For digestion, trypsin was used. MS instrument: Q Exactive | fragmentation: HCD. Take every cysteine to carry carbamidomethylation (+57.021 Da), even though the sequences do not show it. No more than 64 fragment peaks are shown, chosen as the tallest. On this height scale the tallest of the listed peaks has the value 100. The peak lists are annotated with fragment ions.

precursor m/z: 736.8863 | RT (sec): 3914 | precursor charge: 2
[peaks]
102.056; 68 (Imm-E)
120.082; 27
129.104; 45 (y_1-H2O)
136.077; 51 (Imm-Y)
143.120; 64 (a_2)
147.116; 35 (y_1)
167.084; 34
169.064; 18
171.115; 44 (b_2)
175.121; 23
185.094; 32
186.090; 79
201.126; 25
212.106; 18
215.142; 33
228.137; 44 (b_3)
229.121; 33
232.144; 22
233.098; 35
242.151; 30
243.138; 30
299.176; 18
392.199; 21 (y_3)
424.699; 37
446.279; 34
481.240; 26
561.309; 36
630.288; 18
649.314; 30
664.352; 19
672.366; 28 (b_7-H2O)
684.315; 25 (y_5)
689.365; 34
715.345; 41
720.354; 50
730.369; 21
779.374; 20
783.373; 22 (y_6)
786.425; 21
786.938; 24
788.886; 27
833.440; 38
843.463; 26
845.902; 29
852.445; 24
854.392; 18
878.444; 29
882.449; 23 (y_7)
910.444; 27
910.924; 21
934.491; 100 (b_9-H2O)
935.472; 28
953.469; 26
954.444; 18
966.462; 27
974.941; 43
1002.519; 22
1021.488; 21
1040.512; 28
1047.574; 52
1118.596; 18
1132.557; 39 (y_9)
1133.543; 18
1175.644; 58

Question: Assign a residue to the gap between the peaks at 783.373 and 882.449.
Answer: The difference is 99.076, which corresponds to valine (V), residue mass 99.068.

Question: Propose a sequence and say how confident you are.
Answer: AVGISYVVYENMK [99%]

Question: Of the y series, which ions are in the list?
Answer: y1, y3, y5, y6, y7 and y9.

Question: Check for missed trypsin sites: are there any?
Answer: Missed sites: 0.